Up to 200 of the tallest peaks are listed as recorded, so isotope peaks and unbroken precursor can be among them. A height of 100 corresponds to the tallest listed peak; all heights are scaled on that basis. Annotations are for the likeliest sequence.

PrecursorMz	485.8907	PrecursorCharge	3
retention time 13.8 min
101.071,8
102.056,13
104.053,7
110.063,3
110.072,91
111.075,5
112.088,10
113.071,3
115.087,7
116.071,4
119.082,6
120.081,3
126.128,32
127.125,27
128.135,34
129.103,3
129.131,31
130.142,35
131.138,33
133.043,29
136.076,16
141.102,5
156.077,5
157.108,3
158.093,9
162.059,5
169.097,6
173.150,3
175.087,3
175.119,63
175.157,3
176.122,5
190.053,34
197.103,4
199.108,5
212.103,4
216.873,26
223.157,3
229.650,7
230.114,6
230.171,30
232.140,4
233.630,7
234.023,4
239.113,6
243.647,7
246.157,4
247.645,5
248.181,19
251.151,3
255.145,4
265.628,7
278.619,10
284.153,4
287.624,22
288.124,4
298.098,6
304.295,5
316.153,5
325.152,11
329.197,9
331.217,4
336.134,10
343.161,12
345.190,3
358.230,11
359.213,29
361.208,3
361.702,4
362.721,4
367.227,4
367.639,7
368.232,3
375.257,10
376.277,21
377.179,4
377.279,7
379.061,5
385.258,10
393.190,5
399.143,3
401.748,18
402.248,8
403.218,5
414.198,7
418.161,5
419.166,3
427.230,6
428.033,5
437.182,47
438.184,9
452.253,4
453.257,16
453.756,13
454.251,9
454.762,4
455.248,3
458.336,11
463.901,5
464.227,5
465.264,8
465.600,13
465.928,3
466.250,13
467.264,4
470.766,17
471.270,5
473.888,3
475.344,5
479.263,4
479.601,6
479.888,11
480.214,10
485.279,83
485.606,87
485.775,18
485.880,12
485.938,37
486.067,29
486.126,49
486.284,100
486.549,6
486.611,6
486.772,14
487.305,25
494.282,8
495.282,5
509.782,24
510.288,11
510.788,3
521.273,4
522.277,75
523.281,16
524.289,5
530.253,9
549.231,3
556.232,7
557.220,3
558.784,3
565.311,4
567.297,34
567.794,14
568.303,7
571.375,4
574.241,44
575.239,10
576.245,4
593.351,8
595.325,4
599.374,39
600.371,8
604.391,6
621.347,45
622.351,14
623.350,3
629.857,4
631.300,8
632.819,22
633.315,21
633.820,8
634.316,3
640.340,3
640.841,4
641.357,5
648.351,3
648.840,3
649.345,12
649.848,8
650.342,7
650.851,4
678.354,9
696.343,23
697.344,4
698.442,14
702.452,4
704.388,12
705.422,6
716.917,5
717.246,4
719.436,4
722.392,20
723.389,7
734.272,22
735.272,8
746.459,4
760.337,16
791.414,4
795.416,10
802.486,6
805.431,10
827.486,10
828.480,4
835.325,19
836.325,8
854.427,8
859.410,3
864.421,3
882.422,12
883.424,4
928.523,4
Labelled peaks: none made
First choice: no reliable match
Measured neutral mass: 1454.650 Da

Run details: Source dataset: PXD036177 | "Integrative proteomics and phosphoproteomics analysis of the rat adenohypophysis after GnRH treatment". Species sampled: Rattus norvegicus. The sample: material: adenohypophysis; multiplexed conditions: negative control and GnRH (gonadorelin) treated. Digestion of the proteins employed trypsin. Mass spectrometer: Q Exactive HF. Fragmentation method: HCD.